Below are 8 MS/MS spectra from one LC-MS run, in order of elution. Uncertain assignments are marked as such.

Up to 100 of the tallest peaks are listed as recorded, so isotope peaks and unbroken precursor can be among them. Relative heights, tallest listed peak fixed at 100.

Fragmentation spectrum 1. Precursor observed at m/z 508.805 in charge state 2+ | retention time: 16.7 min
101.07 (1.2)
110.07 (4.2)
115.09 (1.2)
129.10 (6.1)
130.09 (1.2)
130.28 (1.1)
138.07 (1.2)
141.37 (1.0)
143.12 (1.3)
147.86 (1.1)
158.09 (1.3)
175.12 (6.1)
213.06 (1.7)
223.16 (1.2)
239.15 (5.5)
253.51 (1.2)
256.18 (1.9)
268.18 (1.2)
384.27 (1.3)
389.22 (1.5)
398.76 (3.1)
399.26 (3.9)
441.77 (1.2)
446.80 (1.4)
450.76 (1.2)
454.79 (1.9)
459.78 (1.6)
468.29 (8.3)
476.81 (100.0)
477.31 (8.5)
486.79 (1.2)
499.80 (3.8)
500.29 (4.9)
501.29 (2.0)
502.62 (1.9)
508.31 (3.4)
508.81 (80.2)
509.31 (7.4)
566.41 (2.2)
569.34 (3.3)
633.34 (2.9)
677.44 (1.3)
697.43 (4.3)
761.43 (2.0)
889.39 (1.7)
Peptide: VRKPLM[+15.9949]TR
Probability correct: 90%
Other candidates: none
Intensity explained: 80%
From protein: Flavin-containing monooxygenase 5 (Fmo5, P97872)
Position in protein: 495-502
Taxon: Mus musculus
Order not fixed by the main ion series: V1-R2, P4-T7
What each peak is:
* 158.09 = y1-17
* 175.12 = y1
* 239.15 = b2-17
* 256.18 = b2
* 384.27 = b3
* 450.76 = y7-17(2+)
* 476.81 = precursor-64(2+)
* 477.31 = precursor-64(2+) 13C
* 499.80 = precursor-18(2+)
* 500.29 = precursor-17(2+)
* 508.81 = precursor(2+)
* 509.31 = precursor(2+) 13C
* 569.34 = y5-64
* 633.34 = y5
* 677.44 = b6-64
* 697.43 = y6-64
* 761.43 = y6

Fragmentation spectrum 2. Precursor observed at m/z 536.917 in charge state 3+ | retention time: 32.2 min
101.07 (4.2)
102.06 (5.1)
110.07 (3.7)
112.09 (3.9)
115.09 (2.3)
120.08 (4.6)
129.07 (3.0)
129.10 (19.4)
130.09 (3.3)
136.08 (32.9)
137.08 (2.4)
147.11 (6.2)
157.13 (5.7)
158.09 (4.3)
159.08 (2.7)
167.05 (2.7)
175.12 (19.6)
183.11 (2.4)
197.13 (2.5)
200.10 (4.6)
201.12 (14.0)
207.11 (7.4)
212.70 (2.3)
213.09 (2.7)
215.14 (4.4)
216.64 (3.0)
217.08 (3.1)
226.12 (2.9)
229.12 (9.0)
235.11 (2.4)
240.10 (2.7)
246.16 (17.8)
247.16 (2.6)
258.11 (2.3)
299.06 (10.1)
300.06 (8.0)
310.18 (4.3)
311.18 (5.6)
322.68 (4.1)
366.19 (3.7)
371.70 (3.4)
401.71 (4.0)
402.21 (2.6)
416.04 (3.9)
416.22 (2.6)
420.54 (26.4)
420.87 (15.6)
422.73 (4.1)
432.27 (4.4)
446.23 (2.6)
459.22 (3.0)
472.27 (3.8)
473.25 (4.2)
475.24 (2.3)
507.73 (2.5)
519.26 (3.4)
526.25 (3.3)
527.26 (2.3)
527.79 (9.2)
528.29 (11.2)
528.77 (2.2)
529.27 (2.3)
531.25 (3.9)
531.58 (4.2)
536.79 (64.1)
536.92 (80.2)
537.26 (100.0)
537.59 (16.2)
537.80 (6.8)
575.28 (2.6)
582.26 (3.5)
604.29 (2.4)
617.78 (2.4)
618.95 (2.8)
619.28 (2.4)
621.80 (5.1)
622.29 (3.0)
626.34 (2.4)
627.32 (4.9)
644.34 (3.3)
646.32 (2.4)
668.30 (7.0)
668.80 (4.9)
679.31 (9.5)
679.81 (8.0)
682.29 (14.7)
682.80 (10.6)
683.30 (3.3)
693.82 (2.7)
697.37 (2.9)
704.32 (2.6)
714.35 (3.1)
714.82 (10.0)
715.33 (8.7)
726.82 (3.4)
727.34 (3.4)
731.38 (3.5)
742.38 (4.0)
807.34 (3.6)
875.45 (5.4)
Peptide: no confident match

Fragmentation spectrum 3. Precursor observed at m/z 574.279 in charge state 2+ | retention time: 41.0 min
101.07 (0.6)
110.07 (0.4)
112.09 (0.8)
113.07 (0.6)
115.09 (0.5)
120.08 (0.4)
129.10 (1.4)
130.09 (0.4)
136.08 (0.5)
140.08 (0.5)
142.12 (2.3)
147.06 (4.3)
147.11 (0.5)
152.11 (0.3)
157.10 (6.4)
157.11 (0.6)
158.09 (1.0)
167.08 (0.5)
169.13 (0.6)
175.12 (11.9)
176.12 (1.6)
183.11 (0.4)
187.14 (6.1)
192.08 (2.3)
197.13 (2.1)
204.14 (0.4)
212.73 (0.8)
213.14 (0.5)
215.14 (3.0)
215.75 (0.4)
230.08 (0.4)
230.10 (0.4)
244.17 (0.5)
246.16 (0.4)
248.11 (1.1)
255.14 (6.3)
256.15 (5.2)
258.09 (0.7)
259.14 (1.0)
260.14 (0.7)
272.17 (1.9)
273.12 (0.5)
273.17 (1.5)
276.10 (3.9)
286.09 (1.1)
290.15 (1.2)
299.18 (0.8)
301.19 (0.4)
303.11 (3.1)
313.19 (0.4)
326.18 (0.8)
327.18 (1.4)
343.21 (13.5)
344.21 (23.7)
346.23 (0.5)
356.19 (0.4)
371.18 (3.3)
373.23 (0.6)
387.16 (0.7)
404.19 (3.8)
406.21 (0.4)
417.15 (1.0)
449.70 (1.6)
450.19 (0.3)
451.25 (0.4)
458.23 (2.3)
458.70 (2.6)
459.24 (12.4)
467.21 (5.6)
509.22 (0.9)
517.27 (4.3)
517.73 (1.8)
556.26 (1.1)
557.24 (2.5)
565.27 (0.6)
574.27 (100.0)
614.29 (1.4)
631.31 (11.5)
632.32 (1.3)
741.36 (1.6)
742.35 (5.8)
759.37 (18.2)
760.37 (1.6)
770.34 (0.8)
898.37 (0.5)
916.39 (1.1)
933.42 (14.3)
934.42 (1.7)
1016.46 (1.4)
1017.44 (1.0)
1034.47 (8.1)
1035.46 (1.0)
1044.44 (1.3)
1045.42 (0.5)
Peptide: no confident match

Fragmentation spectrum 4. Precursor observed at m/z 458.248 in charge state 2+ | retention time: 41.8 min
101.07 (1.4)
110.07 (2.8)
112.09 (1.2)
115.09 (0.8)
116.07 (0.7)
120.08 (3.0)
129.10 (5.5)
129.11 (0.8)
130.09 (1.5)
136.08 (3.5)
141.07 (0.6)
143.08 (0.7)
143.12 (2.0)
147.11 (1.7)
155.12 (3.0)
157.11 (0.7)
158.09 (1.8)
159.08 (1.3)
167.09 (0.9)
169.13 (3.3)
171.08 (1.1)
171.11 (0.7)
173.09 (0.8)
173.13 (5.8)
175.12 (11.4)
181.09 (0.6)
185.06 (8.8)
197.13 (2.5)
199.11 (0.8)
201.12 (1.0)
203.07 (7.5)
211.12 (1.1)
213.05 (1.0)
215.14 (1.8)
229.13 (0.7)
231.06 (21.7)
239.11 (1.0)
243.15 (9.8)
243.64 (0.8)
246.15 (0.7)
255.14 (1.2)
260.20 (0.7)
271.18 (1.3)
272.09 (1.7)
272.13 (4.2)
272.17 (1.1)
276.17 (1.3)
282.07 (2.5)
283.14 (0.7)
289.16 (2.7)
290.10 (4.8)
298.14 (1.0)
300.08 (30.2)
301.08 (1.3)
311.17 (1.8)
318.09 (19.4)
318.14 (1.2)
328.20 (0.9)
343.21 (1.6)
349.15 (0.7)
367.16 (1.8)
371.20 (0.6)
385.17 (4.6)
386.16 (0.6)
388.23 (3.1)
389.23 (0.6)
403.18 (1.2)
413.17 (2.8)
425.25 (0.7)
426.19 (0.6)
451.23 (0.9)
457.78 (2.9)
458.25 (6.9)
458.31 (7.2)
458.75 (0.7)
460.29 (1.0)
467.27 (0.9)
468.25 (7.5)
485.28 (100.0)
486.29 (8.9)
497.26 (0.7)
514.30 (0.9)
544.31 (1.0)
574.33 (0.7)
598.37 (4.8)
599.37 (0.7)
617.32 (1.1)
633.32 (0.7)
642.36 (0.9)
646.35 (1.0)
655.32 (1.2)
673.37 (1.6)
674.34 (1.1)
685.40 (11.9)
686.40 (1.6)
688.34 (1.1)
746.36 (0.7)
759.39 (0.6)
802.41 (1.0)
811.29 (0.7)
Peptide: no confident match
A peptide near this m/z would explain some peaks: DDSIPVNR, 2+, precursor 458.23. Ions: y1 175.12, b2 231.06, y2 289.16, b3 318.09, y3 388.23, y4 485.28, y5 598.37, y6 685.40

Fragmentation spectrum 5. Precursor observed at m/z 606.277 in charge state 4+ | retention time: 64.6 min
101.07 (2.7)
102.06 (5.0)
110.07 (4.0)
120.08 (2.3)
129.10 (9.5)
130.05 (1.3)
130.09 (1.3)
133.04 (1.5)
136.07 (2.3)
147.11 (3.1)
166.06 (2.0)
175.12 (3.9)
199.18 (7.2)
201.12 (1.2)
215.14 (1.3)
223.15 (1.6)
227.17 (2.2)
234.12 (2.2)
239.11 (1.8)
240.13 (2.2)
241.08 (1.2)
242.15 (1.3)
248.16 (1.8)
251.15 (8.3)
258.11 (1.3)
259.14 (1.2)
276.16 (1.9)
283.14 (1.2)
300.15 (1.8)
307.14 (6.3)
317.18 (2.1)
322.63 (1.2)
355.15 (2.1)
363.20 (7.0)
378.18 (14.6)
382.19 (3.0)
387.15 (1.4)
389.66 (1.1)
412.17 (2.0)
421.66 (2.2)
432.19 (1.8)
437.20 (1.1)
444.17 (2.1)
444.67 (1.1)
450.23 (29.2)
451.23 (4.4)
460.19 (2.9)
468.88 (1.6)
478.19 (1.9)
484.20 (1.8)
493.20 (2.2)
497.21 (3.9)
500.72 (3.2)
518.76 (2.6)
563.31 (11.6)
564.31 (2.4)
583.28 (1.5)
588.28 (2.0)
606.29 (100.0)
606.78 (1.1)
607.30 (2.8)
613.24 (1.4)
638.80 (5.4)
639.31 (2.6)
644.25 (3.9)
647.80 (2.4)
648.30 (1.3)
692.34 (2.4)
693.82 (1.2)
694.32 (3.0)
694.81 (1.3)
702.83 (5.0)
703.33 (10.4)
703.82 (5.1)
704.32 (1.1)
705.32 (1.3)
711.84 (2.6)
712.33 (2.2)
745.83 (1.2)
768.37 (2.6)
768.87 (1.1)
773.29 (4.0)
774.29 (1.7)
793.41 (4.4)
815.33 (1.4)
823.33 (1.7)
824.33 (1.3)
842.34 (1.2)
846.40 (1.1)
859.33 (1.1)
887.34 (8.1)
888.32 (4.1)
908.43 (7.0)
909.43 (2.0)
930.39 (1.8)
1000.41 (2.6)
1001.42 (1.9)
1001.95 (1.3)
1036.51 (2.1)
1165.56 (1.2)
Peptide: LHMDM[+15.9949]ENLQEEKDTEISSTR
Probability correct: 98%
Other candidates: none
Intensity explained: 46%
From protein: Sarcolemmal membrane-associated protein (Slmap, Q3URD3)
Position in protein: 572-591
Taxon: Mus musculus
Order not fixed by the main ion series: L1-H2
What each peak is:
* 101.07 = imm. Q
* 102.06 = imm. E
* 110.07 = imm. H
* 175.12 = y1
* 201.12 = internal IS
* 223.15 = a2
* 242.15 = internal LQ
* 251.15 = b2
* 258.11 = internal QE
* 259.14 = y2-17
* 276.16 = y2
* 322.63 = b5(2+)
* 363.20 = y3
* 382.19 = b3
* 387.15 = b6(2+)
* 444.17 = b7(2+)
* 444.67 = b7(2+) 13C
* 450.23 = y4
* 451.23 = y4 13C
* 497.21 = b4
* 500.72 = b8(2+)
* 518.76 = y9(2+)
* 563.31 = y5
* 583.28 = y10(2+)
* 638.80 = y11-18(2+)
* 639.31 = y11-18(2+) 13C
* 644.25 = b5
* 647.80 = y11(2+)
* 648.30 = y11(2+) 13C
* 692.34 = y6
* 702.83 = y12-18(2+)
* 703.33 = y12-17(2+)
* 703.82 = y12-17(2+) 13C
* 704.32 = y12-17(2+) 13C2
* 711.84 = y12(2+)
* 768.37 = y13(2+)
* 768.87 = y13(2+) 13C
* 773.29 = b6
* 774.29 = b6 13C
* 793.41 = y7
* 815.33 = b13(2+)
* 823.33 = b7-64
* 859.33 = a7
* 887.34 = b7
* 908.43 = y8
* 930.39 = b15(2+)
* 1000.41 = b8
* 1036.51 = y9
* 1165.56 = y10

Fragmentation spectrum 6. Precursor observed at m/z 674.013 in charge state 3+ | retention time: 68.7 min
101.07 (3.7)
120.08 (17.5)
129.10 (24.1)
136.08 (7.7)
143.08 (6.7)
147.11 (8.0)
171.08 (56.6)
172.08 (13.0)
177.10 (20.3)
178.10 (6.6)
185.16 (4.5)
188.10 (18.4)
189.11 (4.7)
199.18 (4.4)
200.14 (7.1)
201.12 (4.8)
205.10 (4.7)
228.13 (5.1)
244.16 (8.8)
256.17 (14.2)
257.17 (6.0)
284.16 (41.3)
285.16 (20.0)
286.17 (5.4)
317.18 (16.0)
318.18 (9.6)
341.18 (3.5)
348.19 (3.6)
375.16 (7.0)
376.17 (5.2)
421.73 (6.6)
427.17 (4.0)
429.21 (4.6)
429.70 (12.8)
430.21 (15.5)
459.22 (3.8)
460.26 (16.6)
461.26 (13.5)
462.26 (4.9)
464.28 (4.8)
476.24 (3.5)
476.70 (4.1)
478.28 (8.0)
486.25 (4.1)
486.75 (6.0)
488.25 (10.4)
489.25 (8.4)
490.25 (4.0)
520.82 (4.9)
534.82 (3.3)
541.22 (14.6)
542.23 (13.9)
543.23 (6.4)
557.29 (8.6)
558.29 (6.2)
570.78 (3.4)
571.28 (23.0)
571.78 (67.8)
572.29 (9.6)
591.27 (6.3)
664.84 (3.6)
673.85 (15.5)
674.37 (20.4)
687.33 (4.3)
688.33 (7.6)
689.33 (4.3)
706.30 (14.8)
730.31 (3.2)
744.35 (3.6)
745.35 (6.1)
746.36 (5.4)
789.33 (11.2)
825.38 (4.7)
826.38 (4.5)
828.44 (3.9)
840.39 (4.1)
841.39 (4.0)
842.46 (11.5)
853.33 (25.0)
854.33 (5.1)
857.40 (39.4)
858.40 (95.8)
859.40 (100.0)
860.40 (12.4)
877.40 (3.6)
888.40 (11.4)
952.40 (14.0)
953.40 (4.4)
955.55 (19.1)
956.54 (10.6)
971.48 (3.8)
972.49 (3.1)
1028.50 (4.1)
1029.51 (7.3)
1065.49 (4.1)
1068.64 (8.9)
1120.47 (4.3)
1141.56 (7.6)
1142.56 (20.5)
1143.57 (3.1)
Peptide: IKKLEDDILVM[+15.9949]DDQNSK
Probability correct: 90%
Other candidates: none
Intensity explained: 17%
From protein: Myosin-11 (Myh11, O08638)
Position in protein: 980-996
Taxon: Mus musculus
Order not fixed by the main ion series: I1-D7, N15-S16
What each peak is:
* 101.07 = imm. Q
* 129.10 = y1-18
* 147.11 = y1
* 348.19 = y3
* 421.73 = b7(2+)
* 427.17 = y7(2+)
* 459.22 = y4-17
* 476.24 = y4
* 476.70 = y8(2+)
* 478.28 = b8(2+)
* 534.82 = b9(2+)
* 591.27 = y5
* 706.30 = y6
* 842.46 = b7
* 853.33 = y7
* 854.33 = y7 13C
* 888.40 = y8-64
* 952.40 = y8
* 953.40 = y8 13C
* 955.55 = b8
* 956.54 = b8 13C
* 1065.49 = y9
* 1068.64 = b9

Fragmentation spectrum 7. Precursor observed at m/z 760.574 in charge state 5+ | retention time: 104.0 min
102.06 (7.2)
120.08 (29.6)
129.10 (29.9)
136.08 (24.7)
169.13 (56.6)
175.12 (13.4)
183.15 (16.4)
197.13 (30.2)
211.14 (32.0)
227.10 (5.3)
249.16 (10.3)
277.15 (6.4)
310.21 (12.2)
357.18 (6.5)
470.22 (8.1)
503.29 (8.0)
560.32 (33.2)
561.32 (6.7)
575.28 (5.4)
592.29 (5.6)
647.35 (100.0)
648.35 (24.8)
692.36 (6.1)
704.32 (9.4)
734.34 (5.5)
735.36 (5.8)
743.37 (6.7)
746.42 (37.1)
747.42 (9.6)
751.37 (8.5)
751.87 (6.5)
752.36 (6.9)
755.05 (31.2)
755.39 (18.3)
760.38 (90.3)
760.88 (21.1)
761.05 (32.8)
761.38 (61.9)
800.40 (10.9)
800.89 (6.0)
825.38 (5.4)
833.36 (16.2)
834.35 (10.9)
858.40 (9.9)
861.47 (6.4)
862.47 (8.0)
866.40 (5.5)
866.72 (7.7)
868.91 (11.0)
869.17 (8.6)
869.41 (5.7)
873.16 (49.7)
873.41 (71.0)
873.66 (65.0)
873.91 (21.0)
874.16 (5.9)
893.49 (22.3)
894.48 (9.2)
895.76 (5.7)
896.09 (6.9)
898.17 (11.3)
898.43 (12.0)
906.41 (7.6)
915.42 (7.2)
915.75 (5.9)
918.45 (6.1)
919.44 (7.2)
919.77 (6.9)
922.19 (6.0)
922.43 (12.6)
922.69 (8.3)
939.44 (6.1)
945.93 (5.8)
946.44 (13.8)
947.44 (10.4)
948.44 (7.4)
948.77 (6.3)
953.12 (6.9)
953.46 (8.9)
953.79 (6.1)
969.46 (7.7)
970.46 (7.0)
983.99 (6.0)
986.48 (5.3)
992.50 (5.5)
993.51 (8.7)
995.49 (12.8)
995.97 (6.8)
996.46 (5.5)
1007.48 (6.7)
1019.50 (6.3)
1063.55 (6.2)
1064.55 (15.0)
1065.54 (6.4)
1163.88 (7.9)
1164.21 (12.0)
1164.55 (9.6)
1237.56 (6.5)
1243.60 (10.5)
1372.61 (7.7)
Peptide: no reliable match

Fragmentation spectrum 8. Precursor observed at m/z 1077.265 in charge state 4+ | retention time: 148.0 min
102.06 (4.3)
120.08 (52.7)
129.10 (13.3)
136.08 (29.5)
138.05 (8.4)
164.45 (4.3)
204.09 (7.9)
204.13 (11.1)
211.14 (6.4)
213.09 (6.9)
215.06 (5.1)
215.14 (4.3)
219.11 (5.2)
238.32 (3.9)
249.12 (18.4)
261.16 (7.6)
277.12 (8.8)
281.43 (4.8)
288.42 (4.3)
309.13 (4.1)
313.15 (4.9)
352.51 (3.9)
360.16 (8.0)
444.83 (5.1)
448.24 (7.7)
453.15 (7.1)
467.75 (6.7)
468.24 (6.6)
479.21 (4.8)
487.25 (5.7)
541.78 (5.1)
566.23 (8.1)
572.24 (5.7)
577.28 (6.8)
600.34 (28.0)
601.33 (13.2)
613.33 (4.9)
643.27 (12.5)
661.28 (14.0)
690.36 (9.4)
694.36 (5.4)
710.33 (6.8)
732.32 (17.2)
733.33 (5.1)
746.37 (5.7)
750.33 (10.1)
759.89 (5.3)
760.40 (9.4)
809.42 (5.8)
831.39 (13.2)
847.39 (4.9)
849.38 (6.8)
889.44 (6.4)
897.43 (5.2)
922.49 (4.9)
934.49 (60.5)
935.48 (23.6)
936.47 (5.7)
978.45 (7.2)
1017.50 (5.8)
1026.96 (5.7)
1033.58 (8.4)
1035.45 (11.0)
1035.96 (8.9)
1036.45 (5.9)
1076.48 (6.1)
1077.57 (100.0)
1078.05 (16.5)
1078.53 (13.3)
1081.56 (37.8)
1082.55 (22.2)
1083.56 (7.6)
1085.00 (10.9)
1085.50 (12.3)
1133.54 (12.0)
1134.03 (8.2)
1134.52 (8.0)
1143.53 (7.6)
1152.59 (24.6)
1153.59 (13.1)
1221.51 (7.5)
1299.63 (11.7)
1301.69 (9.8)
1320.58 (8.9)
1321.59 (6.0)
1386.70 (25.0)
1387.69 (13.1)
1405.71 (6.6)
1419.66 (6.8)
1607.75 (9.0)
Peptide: EFTETAAVFEDGSREDGIDVVIFATGYSFAFPFLEDSVK
Probability correct: 90%
Other candidates: none
Intensity explained: 49%
From protein: Flavin-containing monooxygenase 5 (Fmo5, P97872)
Position in protein: 306-344
Taxon: Mus musculus
Order not fixed by the main ion series: E1-F2, T3-A7, V8-D19, V21-Y27, S28-F29, P32-F33, D36-K39
What each peak is:
* 102.06 = a1
* 120.08 = imm. F
* 129.10 = y1-18
* 136.08 = imm. Y
* 219.11 = internal FA
* 249.12 = a2
* 261.16 = internal IF
* 277.12 = b2
* 360.16 = b3-18
* 448.24 = y4
* 467.75 = y8(2+)
* 468.24 = y8(2+) 13C
* 479.21 = internal FTET
* 577.28 = y5
* 661.28 = b6-18
* 690.36 = y6
* 732.32 = b7-18
* 733.33 = b7-18 13C
* 750.33 = b7
* 831.39 = b8-18
* 934.49 = y8
* 935.48 = y8 13C
* 978.45 = b9-18
* 1035.45 = b19(2+)
* 1035.96 = b19(2+) 13C
* 1081.56 = y9
* 1082.55 = y9 13C
* 1083.56 = y9 13C2
* 1085.00 = b20(2+)
* 1085.50 = b20(2+) 13C
* 1152.59 = y10
* 1153.59 = y10 13C
* 1386.70 = y12

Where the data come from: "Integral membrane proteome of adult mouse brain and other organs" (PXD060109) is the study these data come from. The biological source of the sample is Mus musculus. For digestion, trypsin was used.